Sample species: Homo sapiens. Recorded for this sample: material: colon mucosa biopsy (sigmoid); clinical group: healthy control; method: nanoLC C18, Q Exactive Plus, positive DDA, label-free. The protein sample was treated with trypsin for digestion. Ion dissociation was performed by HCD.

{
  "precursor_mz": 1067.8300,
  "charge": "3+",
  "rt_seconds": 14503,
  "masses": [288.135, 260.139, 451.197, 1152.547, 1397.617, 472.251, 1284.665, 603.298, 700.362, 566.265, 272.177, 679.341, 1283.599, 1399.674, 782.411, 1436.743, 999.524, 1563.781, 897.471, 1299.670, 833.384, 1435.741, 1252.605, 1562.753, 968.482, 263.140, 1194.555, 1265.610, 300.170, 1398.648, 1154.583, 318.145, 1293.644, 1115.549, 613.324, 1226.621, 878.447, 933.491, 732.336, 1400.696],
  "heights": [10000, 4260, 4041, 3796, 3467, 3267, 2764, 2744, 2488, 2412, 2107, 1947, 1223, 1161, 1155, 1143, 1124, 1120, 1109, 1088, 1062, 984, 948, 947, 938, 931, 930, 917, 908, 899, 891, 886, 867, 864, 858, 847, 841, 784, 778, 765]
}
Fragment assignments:
| m/z | ion |
|---|---|
| 613.324 | y5 |
| 700.362 | y6 |
| 999.524 | y8 |
| 1284.665 | y11 |
| 1399.674 | y12 |
| 1562.753 | y13 |
| 288.135 | b2 |
| 451.197 | b3 |
| 732.336 | b6-H2O |
| 833.384 | b7-H2O |
| 260.139 | a2 |
| 263.140 | YV internal |
| 272.177 | WL-CO internal |
| 300.170 | WL internal |
Plausible peptides: {"TWYVQ[Deamidated]ATC[Carbamidomethyl]ATQGTGLYDGLDWLSHELSK": "65%", "TWYVQATC[Carbamidomethyl]ATQ[Deamidated]GTGLYDGLDWLSHELSK": "15%", "TWYVQATC[Carbamidomethyl]ATQGTGLYDGLDWLSHELSK as its M+1 isotope": "10%"}
Taxon: Homo sapiens